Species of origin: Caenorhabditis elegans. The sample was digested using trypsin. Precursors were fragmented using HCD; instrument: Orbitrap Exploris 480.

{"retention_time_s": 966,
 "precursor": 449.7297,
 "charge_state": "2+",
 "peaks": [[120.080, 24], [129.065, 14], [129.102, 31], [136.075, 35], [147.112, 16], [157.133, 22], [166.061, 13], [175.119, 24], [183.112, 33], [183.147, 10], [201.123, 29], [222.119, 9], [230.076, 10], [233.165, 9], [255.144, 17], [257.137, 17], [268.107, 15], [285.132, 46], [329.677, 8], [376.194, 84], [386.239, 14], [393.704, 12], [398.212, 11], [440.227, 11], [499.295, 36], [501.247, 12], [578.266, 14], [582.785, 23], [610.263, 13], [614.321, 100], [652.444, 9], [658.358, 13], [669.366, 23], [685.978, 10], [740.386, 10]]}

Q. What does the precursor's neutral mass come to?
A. With 1.00728 as the proton mass, (m/z − 1.00728) × 2 = 897.445 Da.

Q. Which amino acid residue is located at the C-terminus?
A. Arginine (R).

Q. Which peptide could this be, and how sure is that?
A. FHDGGLPR
Confidence in the match: probable, 95%

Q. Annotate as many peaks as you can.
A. 120.08 imm. F | 175.12 y1 | 230.08 DGG internal | 255.14 y2-NH3 | 257.14 a2 | 285.13 b2 | 376.19 y7²⁺ | 499.30 y5 | 614.32 y6

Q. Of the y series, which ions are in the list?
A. y1, y5, y6 and y7.

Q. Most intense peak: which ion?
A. Assignment for m/z 614.321: y6, i.e. the last 6 residues (DGGLPR), charge 1+.